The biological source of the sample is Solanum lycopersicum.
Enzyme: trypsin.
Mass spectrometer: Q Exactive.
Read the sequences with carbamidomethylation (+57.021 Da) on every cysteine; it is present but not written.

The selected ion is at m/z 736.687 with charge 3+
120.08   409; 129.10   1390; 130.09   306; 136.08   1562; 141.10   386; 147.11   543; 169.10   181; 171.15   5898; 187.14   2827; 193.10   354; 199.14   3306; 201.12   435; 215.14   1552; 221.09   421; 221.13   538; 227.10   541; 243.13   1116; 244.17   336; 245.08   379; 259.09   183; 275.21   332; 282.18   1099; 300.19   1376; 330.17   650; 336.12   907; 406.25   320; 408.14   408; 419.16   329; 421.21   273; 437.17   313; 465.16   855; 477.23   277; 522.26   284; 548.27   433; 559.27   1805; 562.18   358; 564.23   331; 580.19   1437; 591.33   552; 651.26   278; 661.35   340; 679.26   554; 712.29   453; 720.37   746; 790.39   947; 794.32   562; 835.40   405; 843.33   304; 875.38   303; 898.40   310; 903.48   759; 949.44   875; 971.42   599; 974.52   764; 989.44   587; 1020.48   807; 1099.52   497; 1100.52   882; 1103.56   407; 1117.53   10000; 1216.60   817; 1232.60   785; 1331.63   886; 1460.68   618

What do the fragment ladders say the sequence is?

Neutral mass 2207.039 Da (precursor m/z 736.687, 3+).

In the y series, reading runs from the C-terminus and begins at water plus a proton (19.018):
y1 147.11: +128.09 = K
y2 275.21: +128.10 = K
y3 406.25: +131.04 = M
y5 591.33: +185.08 = a gap that could be A + N, or G + Q
y6 720.37: +129.04 = E
y7 835.40: +115.03 = D
y8 949.44: +114.04 = N
y9 1020.48: +71.04 = A
y10 1117.53: +97.05 = P
y11 1216.60: +99.07 = V
y12 1331.63: +115.03 = D
y13 1460.68: +129.05 = E
Final y -> MH+: 747.37 = an open gap

b series (read from the N-terminus; start 1.007, a proton):
b2 199.14: +198.13 = tentatively V + V
b3 300.19: +101.05 = T

Joining the ladders at b 300.19 and y 1460.68: 448.18 = an open gap

Putting the steps together: <198.13>T<448.18>EDVPANDE<185.08>MKK. This is not a full sequence.

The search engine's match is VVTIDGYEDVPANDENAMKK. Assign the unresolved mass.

198.13: VV, 198.137 by calculation
448.18: IDGY, 448.196 by calculation
185.08: NA, 185.080 by calculation
Total: 2207.042 Da calculated, 2207.039 Da from the precursor.

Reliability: confident, 99%
Labelled peaks: 129.10 is y1-H2O+; 130.09 is y1-NH3+; 136.08 is Imm-Y; 141.10 is int(PA-CO); 147.11 is y1+; 169.10 is int(PA); 171.15 is a2+; 187.14 is int(TI-CO); 193.10 is int(GY-CO); 199.14 is b2+; 201.12 is int(VT); 215.14 is int(TI); 221.09 is int(GY); 245.08 is int(ED); 275.21 is y2+; 282.18 is b3-H2O+; 300.19 is b3+; 330.17 is int(TID); 336.12 is int(DGY); 406.25 is y3+; 408.14 is int(YED); 465.16 is int(DGYE); 559.27 is y10++; 591.33 is y5+; 720.37 is y6+; 835.40 is y7+; 898.40 is y16++; 949.44 is y8+; 1020.48 is y9+; 1099.52 is y10-H2O+; 1117.53 is y10+; 1216.60 is y11+; 1331.63 is y12+; 1460.68 is y13+